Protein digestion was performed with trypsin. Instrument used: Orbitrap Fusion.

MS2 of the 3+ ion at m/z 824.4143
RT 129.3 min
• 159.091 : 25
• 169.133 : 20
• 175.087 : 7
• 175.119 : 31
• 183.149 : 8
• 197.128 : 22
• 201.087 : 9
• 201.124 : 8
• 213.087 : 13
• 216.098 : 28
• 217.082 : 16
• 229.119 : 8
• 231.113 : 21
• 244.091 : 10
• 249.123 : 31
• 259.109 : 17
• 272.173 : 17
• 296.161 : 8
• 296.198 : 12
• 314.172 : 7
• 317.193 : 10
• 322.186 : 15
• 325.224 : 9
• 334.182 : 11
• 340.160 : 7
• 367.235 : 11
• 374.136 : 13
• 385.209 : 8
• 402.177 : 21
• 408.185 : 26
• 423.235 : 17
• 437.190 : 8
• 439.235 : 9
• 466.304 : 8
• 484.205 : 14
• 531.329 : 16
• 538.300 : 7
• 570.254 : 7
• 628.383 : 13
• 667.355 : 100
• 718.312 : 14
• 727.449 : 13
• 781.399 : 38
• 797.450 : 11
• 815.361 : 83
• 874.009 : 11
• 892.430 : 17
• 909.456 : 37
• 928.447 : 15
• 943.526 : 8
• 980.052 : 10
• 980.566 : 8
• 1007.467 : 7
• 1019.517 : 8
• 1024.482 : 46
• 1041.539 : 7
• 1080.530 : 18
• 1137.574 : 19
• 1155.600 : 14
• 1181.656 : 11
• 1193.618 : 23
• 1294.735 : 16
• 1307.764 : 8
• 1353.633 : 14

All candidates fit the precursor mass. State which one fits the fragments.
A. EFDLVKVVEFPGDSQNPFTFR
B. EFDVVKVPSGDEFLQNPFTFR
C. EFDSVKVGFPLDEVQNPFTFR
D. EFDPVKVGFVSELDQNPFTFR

Option D: EFDPVKVGFVSELDQNPFTFR. Per candidate, the matched b and y ions number 7 for A, 7 for B, 8 for C and 11 for D.

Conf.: very strong, 99%
Assigned peaks:
175.119: y1
322.186: y2
423.235: y3
667.355: y5
334.182: y5++
781.399: y6
909.456: y7
1024.482: y8
1137.574: y9
1353.633: y11
1019.517: b9
892.430: y7-NH3
259.109: b2-H2O
374.136: b3-H2O
570.254: b5-H2O
249.123: a2
325.224: int PVK
340.160: int QNP
628.383: int PVKVGF